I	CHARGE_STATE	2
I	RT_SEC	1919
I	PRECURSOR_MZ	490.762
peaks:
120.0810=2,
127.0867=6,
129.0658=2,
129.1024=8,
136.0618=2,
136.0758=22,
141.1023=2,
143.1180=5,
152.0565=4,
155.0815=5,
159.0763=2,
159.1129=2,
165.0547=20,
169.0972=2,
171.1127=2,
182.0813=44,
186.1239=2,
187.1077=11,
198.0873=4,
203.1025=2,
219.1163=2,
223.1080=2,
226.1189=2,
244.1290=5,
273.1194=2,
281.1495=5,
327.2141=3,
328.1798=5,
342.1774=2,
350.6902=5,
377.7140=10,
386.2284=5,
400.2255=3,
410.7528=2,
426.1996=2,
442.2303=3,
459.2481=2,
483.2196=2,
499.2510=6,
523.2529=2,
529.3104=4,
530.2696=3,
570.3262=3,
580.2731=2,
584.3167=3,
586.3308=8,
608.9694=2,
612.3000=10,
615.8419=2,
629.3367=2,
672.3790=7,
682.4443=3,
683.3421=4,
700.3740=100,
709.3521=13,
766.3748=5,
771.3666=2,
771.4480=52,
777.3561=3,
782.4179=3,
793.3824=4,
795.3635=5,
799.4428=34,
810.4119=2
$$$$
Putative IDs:
#1 AVRTTGNVY: 99%
Modified residues: none | Molecular formula: C42H69N13O14 | Theoretical neutral mass: 979.5087 Da | Share of listed intensity explained: 64% | Bond coverage: 6 of 8 | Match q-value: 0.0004 | Taxon: Homo sapiens | Observed mass: 979.509 Da
Marked peaks: 136.0758 is immonium Y, 143.1180 is a2, 159.0763 is int TG, 171.1127 is b2, 182.0813 is y1, 203.1025 is int TT, 273.1194 is int TGN, 281.1495 is y2, 327.2141 is b3, 342.1774 is b7-NH3 2+, 350.6902 is b7 2+, 400.2255 is b8 2+, 529.3104 is b5, 586.3308 is b6, 672.3790 is a7, 683.3421 is b7-NH3, 700.3740 is b7, 771.4480 is a8, 782.4179 is b8-NH3, 793.3824 is y7-NH3, 799.4428 is b8, 810.4119 is y7

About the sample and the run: Sample: Homo sapiens. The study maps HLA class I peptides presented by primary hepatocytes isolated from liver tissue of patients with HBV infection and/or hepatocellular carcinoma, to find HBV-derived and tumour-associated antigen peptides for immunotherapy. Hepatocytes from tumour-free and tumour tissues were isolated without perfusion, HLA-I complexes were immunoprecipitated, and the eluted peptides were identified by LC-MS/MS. Sample details: extract: HLA-I bound peptides (immunoprecipitation). There was no protease digestion in this experiment. Spectra were recorded on Orbitrap Fusion Lumos using HCD fragmentation.